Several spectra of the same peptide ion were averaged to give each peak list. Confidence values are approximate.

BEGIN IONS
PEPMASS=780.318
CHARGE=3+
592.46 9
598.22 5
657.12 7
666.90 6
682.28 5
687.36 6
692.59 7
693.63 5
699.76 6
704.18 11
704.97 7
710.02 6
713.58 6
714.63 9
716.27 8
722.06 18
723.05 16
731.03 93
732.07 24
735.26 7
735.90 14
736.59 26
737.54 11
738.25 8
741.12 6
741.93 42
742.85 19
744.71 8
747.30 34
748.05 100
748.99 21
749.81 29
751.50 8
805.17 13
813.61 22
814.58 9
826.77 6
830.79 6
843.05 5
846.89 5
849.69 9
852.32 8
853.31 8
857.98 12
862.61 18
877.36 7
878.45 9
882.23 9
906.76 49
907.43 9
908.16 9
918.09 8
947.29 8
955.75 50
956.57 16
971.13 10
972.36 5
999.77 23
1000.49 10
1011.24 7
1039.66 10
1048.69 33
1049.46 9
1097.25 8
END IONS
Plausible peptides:
1. GGEGEGEDS[+79.9663]EEC[+57.0215]QIKESYKK (0.50)
2. GGEGEGEDSEEC[+57.0215]QIKES[+79.9663]YKK (0.50)
Positional isomers that this scan does not fully resolve.
Peaks accounted for for the leading candidate:
  592.46 y(9)^2
  598.22 b(7)-H2O
  657.12 y(10)^2
  748.05 p-H3PO4^3
  805.17 y(12)^2
  813.61 y(13)-H3PO4^2
  862.61 y(13)^2
  906.76 y(15)-H3PO4^2
  908.16 b(16)^2
  955.75 y(15)^2
  971.13 y(16)-H3PO4^2
  1048.69 y(17)^2

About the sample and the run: Source species: Plasmodium falciparum. Fragmentation used: CID. The fragment scans are low resolution (about ±0.5 m/z).